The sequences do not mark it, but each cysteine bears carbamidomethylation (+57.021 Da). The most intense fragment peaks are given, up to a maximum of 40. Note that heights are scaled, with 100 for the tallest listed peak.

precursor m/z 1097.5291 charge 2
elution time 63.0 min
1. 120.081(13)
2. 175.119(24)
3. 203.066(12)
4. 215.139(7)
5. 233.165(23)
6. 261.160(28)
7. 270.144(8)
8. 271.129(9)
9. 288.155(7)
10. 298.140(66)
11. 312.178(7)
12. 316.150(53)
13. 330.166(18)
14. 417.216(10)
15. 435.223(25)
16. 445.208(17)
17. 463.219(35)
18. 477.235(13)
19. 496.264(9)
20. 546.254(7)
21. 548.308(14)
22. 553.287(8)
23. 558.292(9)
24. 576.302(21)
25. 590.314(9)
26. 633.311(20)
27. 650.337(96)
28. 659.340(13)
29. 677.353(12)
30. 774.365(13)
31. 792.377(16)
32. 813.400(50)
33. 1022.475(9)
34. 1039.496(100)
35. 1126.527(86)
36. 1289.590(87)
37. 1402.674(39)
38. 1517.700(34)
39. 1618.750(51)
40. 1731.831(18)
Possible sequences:
* N(deam)SLFLTDLYSPEYPGPSHR (99%)
PTMs: deamidation on N1; Formula: C100H144N24O32; Monoisotopic mass: 2193.0378 Da; Explained intensity: 96%; Protein: Septin-7 (SEPTIN7, Q16181); Taxon: Homo sapiens
Interpreted peaks:
175.119 y_1
312.178 y_2
496.264 y_4
553.287 y_5
650.337 y_6
813.400 y_7
1039.496 y_9
1126.527 y_10
1289.590 y_11
1402.674 y_12
1517.700 y_13
1618.750 y_14
1731.831 y_15
203.066 b_2
316.150 b_3
463.219 b_4
576.302 b_5
677.353 b_6
792.377 b_7
633.311 y_6-17
1022.475 y_9-17
298.140 b_3-18
445.208 b_4-18
558.292 b_5-18
659.340 b_6-18
774.365 b_7-18
288.155 a_3
435.223 a_4
548.308 a_5
215.139 internal LT
233.165 internal LF-28
261.160 internal LF
330.166 internal LTD
477.235 internal FLTD
120.081 imm F

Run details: The sample was obtained from Homo sapiens. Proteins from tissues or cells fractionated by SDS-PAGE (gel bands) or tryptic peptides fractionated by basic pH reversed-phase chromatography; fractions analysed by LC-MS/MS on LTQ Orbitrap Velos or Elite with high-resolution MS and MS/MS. Fragmentation technique: HCD.